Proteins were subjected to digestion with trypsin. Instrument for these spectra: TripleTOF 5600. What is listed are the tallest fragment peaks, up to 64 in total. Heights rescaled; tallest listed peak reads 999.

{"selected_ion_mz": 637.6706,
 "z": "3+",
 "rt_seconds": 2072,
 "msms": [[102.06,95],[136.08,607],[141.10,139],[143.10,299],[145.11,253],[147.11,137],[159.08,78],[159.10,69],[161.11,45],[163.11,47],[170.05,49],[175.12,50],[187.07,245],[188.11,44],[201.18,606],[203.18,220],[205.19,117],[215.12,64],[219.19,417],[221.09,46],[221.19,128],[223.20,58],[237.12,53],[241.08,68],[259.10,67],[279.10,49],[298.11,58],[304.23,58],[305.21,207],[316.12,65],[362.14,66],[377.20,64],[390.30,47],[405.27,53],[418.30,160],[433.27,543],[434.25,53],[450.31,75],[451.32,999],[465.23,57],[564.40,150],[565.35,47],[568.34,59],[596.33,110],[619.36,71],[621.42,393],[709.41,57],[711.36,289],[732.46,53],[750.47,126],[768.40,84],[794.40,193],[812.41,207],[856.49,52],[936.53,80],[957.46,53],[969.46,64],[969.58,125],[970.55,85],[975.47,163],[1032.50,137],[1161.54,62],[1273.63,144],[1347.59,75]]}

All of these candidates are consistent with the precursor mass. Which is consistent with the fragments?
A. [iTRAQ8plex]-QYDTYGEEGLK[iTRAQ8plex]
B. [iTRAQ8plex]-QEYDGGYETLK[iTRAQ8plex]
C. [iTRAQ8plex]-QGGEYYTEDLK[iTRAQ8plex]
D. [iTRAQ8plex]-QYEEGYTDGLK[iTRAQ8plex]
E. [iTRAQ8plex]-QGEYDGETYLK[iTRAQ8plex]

The answer is [iTRAQ8plex]-QYDTYGEEGLK[iTRAQ8plex], option A. Matched b and y ion counts: 13 for A, 4 for B, 5 for C, 6 for D and 5 for E.

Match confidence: 99%
Fragment matches: immonium E 102.06 | immonium Y 136.08 | internal-GE-CO 159.08 | internal-GE 187.07 | internal-YG 221.09 | tag ion 305.21 | a1 405.27 | b1 433.27 | y1 451.32 | y2 564.40 | a2 568.34 | b2 596.33 | y3 621.42 | b3 711.36 | y4-H2O 732.46 | y4 750.47 | b4-H2O 794.40 | b4 812.41 | y6 936.53 | b5-H2O 957.46 | b5 975.47 | b6 1032.50 | b7 1161.54 | b9 1347.59